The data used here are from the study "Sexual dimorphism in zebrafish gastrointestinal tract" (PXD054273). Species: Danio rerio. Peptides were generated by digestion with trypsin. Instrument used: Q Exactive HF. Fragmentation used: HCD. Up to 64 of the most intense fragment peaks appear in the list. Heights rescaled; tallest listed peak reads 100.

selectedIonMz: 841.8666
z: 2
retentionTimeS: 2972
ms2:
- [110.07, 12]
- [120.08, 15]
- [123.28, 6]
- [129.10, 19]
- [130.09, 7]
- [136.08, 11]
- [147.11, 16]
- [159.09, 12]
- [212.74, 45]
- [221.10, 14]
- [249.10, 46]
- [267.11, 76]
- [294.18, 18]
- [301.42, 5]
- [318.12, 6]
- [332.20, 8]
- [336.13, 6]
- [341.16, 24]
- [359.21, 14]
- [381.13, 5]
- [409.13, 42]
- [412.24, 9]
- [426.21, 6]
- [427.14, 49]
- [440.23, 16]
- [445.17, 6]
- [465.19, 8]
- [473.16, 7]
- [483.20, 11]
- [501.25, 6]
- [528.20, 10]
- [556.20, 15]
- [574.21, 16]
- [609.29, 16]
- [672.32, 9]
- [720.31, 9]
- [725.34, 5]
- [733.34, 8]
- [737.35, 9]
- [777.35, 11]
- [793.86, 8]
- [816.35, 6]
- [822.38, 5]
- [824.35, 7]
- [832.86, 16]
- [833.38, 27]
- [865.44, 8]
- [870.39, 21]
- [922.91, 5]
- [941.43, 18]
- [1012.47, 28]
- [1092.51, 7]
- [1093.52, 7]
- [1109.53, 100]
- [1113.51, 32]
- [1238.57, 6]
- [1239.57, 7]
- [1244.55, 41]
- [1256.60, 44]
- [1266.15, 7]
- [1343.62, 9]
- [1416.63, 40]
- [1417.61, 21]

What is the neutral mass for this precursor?
The m/z less the proton mass (1.00728), all multiplied by 2, is 1681.719 Da.

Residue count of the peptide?
Number of residues: 13.

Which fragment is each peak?
y(1) +K 147.11, y(2) +F 294.18, y(5) +GEE 609.29, y(6) +Q 737.35, y(9) +PFQ 1109.53, y(10) +F 1256.60, y(11) +C[+57.0215] 1416.63, y(12)(2+) +H 777.35, b(2) +EH 267.11, b(3) +C[+57.0215] 427.14, b(4) +F 574.21, y(1)-H2O 129.10, y(1)-NH3 130.09, y(9)-NH3 1092.51, y(10)-NH3 1239.57, b(2)-H2O 249.10, b(3)-H2O 409.13, b(4)-H2O 556.20, b(7)-NH3(2+) 465.19, p-H2O(2+) 832.86, int. HC[+57.0215]F 445.17, int. PFQQ 501.25, immonium H 110.07, immonium F 120.08

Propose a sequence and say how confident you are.
  EHC[+57.0215]FPFQQGEEFK [firm]

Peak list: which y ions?
y1, y2, y5, y6, y9, y10, y11 and y12.